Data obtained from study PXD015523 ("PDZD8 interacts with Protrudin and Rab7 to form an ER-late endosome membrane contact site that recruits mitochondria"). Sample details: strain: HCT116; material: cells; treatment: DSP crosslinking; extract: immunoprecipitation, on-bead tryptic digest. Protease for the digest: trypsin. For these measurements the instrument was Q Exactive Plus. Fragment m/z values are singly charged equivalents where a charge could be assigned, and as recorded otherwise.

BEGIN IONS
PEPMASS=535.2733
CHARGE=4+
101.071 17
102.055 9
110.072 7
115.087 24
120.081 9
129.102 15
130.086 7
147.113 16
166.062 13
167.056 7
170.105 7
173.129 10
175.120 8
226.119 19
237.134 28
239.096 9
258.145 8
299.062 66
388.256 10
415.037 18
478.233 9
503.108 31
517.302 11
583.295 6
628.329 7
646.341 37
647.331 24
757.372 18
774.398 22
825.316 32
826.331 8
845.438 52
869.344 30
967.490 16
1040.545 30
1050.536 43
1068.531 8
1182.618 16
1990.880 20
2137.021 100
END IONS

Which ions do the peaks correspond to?
101.071  immonium Q
102.055  immonium E
110.072  immonium H
129.102  y1-18
130.086  y1-17
147.113  y1
237.134  b2
258.145  y2-17
388.256  y3
517.302  y4
583.295  b11^2
628.329  y5-18
646.341  y5
647.331  b12^2
757.372  y6-17
774.398  y6
845.438  y7
967.490  b9
1068.531  b10

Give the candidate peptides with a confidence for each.
VHSESDKAITPQAQEELQK (confidence 0.99)

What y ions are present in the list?
y1, y3, y4, y5, y6 and y7.

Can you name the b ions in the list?
b2, b9, b10, b11 and b12.

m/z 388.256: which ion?
That peak, m/z 388.256, is y3: the last 3 residues (LQK), charge 1+.

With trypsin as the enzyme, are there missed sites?
1, on the C-terminal side of K7.